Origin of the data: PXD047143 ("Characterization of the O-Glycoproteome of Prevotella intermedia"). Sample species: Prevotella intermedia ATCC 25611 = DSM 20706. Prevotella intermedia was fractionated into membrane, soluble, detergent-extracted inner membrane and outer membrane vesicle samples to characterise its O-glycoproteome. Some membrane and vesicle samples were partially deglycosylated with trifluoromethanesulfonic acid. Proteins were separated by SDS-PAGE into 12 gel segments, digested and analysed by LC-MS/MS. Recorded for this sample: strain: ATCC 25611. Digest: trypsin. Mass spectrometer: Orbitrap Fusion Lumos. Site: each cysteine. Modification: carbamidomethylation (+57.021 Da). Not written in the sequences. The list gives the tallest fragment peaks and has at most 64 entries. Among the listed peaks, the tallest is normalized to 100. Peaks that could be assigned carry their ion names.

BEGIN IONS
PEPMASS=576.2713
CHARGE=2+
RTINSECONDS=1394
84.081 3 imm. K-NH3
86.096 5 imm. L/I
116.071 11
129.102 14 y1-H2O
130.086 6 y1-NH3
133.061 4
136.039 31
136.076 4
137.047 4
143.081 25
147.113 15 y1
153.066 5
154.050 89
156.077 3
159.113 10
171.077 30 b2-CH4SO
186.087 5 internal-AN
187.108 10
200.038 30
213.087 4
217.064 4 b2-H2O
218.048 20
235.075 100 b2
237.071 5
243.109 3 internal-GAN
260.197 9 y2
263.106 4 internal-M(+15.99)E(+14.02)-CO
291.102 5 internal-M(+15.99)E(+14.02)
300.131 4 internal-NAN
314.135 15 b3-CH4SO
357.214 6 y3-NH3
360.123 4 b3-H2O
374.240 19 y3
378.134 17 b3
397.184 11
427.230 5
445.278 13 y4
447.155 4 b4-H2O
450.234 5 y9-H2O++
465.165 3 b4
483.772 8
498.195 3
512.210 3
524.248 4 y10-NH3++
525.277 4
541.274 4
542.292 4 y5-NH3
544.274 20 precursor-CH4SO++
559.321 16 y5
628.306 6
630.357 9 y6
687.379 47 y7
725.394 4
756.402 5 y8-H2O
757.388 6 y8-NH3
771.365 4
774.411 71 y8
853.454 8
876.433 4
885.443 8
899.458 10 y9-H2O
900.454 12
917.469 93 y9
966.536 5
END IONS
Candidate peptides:
1. SM(+15.99)E(+14.02)SGANANLK [90%]
Molecular formula: C45H78N14O19S
Monoisotopic mass: 1150.5288 Da
Error: -0.7 ppm
Intensity explained: 63%
Cleavages seen: 9 of 10
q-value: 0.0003
From protein: MotA/TolQ/ExbB proton channel family protein (CLI71_07610, A0A0H5B5E1)
Neutral mass: 1150.528 Da
Residues whose order the peaks leave open: S1-M2